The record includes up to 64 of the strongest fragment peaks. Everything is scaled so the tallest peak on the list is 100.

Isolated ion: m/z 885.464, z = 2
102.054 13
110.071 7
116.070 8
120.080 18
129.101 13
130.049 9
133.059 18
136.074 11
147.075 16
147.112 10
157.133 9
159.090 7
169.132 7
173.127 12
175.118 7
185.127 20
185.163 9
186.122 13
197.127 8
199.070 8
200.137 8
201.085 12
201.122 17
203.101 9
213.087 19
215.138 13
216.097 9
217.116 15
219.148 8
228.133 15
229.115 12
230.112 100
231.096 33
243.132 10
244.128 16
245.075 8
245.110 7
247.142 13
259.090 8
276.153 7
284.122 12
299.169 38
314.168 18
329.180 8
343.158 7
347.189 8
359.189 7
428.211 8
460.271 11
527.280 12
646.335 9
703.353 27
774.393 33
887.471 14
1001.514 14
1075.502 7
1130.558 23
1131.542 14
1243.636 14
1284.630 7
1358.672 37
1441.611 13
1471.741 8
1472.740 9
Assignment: ALNIDLENLAGGELAEK [99%]
Protein: Replication terminator protein (GXM18_17720, A0ABX6JAL7)
Protein positions: 2-18
Neutral mass: 1768.913 Da
Peak assignments: 147.112 is y1, 276.153 is y2, 347.189 is y3, 460.271 is y4, 646.335 is y6, 703.353 is y7, 774.393 is y8, 887.471 is y9, 1001.514 is y10, 1130.558 is y11, 1243.636 is y12, 1358.672 is y13, 1471.741 is y14, 185.127 is b2, 299.169 is b3, 527.280 is b5, 129.101 is y1-H2O, 329.180 is y3-H2O, 157.133 is a2, 314.168 is internal-ELA, 343.158 is internal-NID, 428.211 is internal-ENLA, 102.054 is Imm-E, 1472.740 is y14 M+1

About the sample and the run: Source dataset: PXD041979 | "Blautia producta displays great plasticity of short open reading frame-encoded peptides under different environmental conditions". Origin (species): Blautia producta ATCC 27340 = DSM 2950. These conditions combined YCFA or BHI medium, different pH values and supplements (yeast extract, short-chain fatty acids or LPS). Full proteomes and low-molecular-weight fractions (after acidic or basic depletion of large proteins) were analysed by bottom-up proteomics, and two conditions were also analysed by top-down proteomics. Sample conditions: strain: DSM 2950; genome: CP039126; material: cells; time: exponential phase; medium: YCFA; extract: low-molecular-weight fraction, basic depletion (ACN/TEAB). Proteins were proteolysed with trypsin. The fragmentation method was HCD.